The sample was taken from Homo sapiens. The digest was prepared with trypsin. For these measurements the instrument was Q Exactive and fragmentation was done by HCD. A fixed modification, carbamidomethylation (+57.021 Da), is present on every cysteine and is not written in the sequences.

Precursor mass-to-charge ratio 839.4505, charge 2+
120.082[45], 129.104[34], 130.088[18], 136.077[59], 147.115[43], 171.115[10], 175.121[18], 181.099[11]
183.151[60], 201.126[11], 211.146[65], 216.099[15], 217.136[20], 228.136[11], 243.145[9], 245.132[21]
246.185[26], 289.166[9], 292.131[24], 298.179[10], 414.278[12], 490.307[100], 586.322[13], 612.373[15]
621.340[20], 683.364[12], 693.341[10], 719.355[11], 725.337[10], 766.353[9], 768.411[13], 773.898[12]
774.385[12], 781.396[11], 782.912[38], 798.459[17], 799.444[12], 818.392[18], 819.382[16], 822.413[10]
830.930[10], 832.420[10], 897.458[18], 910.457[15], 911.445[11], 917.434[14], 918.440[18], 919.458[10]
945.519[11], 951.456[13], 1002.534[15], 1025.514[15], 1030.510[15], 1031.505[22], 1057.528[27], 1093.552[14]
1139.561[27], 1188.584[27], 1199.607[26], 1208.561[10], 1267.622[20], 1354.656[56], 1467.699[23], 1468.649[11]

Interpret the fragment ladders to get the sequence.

The precursor m/z of 839.4505 at charge 2+ translates to a neutral mass of 1676.886 Da.

From the C-terminus, the y series, with water plus one proton (19.018) as its origin:
y1 147.115: +128.097 = K
y2 246.185: +99.070 = V
y4 490.307: +244.122 = tentatively F + P, or L/I + M, order unknown
y5 621.340: +131.033 = M
y6 768.411: +147.071 = F
y7 897.458: +129.047 = E
y8 1025.514: +128.056 = Q
y9 1139.561: +114.047 = N
y10 1267.622: +128.061 = Q
y11 1354.656: +87.034 = S
What is left from the last y ion to MH+: 323.24 = a gap, left open

We read the b series from the N-terminus, starting from a proton (1.007):
b2 211.146: +210.139 = tentatively L/I + P, order unknown
b 910.457: +699.311 = a gap, left open
b 1057.528: +147.071 = F
b 1188.584: +131.056 = M

The complement of y 1354.656 lies 113.10 from b 211.146: L/I

What the steps support is (210.139 Da)LSQNQEFM(244.122 Da)VK; they leave the rest open. L = Leu or Ile.

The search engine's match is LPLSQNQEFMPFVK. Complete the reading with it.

210.139 Da is LP, whose residues add up to 210.137.
244.122 Da is PF, whose residues add up to 244.121.
Calculated mass 1676.860 Da; observed 1676.886 Da.

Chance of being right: 0.99
Assigned peaks:
m/z 120.082: imm F
m/z 129.104: y(1)-H2O
m/z 130.088: y(1)-NH3
m/z 147.115: y(1)
m/z 183.151: a(2)
m/z 201.126: int LS
m/z 211.146: b(2)
m/z 216.099: int SQ
m/z 217.136: int PF-CO
m/z 245.132: int PF
m/z 246.185: y(2)
m/z 298.179: int PLS
m/z 490.307: y(4)
m/z 621.340: y(5)
m/z 768.411: y(6)
m/z 773.898: y(13)-H2O^2+
m/z 774.385: y(13)-NH3^2+
m/z 782.912: y(13)^2+
m/z 830.930: p-NH3^2+
m/z 897.458: y(7)
m/z 910.457: b(8)
m/z 1025.514: y(8)
m/z 1057.528: b(9)
m/z 1139.561: y(9)
m/z 1188.584: b(10)
m/z 1267.622: y(10)
m/z 1354.656: y(11)